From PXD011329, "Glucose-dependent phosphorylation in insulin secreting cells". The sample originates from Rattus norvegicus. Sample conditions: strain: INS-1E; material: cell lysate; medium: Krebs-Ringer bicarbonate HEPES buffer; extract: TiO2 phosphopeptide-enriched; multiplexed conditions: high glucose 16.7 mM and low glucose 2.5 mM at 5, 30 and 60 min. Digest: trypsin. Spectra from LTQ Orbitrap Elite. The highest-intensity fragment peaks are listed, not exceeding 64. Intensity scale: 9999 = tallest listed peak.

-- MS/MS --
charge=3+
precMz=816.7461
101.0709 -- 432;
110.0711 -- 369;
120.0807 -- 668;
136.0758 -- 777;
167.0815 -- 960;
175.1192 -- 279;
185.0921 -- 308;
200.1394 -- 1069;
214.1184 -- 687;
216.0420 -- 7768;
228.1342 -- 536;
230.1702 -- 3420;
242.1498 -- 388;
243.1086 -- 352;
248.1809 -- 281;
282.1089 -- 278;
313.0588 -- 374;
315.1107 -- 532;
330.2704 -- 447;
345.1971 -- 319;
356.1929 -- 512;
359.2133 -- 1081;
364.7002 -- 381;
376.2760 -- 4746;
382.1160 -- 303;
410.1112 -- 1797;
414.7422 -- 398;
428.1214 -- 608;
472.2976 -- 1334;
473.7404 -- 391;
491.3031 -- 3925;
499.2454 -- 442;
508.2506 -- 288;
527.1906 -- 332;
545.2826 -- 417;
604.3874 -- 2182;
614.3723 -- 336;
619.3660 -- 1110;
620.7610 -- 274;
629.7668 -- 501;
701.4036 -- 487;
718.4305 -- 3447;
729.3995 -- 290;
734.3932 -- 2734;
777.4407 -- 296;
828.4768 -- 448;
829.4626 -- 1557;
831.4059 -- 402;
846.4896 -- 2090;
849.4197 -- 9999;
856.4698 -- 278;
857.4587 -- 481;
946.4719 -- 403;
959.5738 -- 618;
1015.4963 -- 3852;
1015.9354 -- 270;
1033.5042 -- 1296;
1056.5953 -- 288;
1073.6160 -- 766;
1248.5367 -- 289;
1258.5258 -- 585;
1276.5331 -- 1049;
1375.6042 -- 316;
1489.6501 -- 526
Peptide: (+229.16)-ELFDDPSY(+79.97)VNIQNLDK(+229.16) (confidence 90%) / (+229.16)-ELFDDPS(+79.97)YVNIQNLDK(+229.16) (confidence 5%)
These differ only in where the modification sits.
PTMs: a TMT 6/10/11-plex tag on the N-terminus, phosphorylation on Y8 and a TMT 6/10/11-plex tag on K16; Molecular formula: C101[13C]8H169N22[15N]2O37P; Calculated mass: 2447.2027 Da; Precursor error: +5.6 ppm; Share of listed intensity explained: 89%; Backbone bonds with an ion: 15 of 15; Source protein: SHC-transforming protein 1 (Shc1, Q5M824); Residues: 306-321
Annotated peaks (first sequence):
b5 849.4197
Imm-Y(ph) 216.0420
y1 376.2760
y2 491.3031
b7-H2O 1015.4963
y4 718.4305
whole tag 230.1702
b4 734.3932
y3 604.3874
y5 846.4896
internal PSY(+79.97)-H2O 410.1112
y5-NH3 829.4626
b2 472.2976
b7 1033.5042
b3 619.3660
b1 359.2133
internal NI-CO 200.1394
b8 1276.5331
internal PS-H2O 167.0815
Imm-Y 136.0758
y7 1073.6160
internal VN 214.1184
Imm-F 120.0807
y6 959.5738
internal PSY(+79.97) 428.1214
b8-H2O 1258.5258
internal NI 228.1342
b10 1489.6501
internal NIQ 356.1929
y4-NH3 701.4036
y5-H2O 828.4768
Imm-Q 101.0709
b6 946.4719
b5-H2O 831.4059
y5-H2O²⁺ 414.7422
internal IQ 242.1498
internal QN 243.1086
internal PSY(+79.97)V 527.1906
b9 1375.6042
internal PS 185.0921
a8 1248.5367
y7-NH3 1056.5953